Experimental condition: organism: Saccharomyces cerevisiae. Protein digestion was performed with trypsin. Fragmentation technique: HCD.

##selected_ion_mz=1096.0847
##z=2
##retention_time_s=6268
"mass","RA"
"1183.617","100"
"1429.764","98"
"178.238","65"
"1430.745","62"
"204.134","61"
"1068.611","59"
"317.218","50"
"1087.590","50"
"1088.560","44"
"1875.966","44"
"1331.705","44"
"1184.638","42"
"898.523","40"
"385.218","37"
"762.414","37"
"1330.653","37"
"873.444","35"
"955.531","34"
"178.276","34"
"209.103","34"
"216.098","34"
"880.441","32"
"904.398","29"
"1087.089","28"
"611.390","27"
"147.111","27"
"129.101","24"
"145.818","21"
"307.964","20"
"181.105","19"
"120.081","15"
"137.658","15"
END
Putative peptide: RIDLLSAEGIDFVTNTEIGK - 99%
Mods: none
Calculated monoisotopic mass: 2190.1532 Da
Precursor error: +0.7 ppm
Share of listed intensity explained: 55%
Backbone bonds with an ion: 10 of 19
Neutral mass: 2190.155 Da
Fragment assignments: b11+ = 1183.62, b13+ = 1429.76, y2+ = 204.13, b10+ = 1068.61, y3+ = 317.22, precursor-NH3++ = 1087.59, b3+ = 385.22, y7+ = 762.41, b16++ = 873.44, b9+ = 955.53, int TN = 216.10, precursor-H2O++ = 1087.09, b5+ = 611.39, y1+ = 147.11, y1-H2O+ = 129.10, imm(F) = 120.08